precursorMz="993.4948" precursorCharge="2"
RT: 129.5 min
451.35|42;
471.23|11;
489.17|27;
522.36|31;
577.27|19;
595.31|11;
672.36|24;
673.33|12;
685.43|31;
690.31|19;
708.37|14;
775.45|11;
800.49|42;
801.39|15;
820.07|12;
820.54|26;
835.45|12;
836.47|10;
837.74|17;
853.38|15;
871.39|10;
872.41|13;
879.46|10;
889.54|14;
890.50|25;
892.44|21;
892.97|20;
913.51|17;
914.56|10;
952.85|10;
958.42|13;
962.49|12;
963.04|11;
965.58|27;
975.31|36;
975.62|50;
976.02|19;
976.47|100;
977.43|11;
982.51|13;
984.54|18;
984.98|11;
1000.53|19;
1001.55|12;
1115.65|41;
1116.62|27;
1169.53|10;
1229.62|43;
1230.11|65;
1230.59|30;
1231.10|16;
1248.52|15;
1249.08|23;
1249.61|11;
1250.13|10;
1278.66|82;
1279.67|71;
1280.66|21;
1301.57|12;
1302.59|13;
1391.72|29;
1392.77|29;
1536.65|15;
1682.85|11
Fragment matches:
| m/z | ion |
|---|---|
| 451.35 | y1 |
| 522.36 | y2 |
| 685.43 | y3 |
| 800.49 | y4 |
| 913.51 | y5 |
| 1000.53 | y6 |
| 1115.65 | y7 |
| 1278.66 | y8 |
| 1391.72 | y9 |
| 892.44 | y13 2+ |
| 595.31 | b6 |
| 708.37 | b7 |
| 871.39 | b8 |
| 1301.57 | b12 |
| 577.27 | b6-H2O |
| 690.31 | b7-H2O |
| 853.38 | b8-H2O |
| 958.42 | a9 |
| 984.54 | p-H2O 2+ |
| 801.39 | y4 isotope |
| 914.56 | y5 isotope |
| 1001.55 | y6 isotope |
| 1116.62 | y7 isotope |
| 1279.67 | y8 isotope |
| 1392.77 | y9 isotope |
Peptide call: TTGFGMIYDSLDYAK(+304.21)
Conf.: confident
Other candidates: none close
Chemical formula: C83[13C]7H136N19[15N]O28S; Theoretical neutral mass: 1984.9759 Da; Intensity explained: 44%; Bonds covered: 10 of 14; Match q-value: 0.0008; Observed mass: 1984.975 Da; Order not fixed by the main ion series: G3-M6

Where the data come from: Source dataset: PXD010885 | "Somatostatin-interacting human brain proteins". The material is from Homo sapiens. Experimental condition: material: brain frontal lobe extract; clinical group: non-dementia postmortem; extract: streptavidin affinity capture eluate with biotinylated somatostatin peptide baits; mixed baits: SST28, SST14, SST14Δ7–10 control. The peptides come from proteins digested with trypsin. Instrument used: Orbitrap Fusion ETD. Fragmentation used: CID. MS2 resolution: low (0.5 m/z tolerance).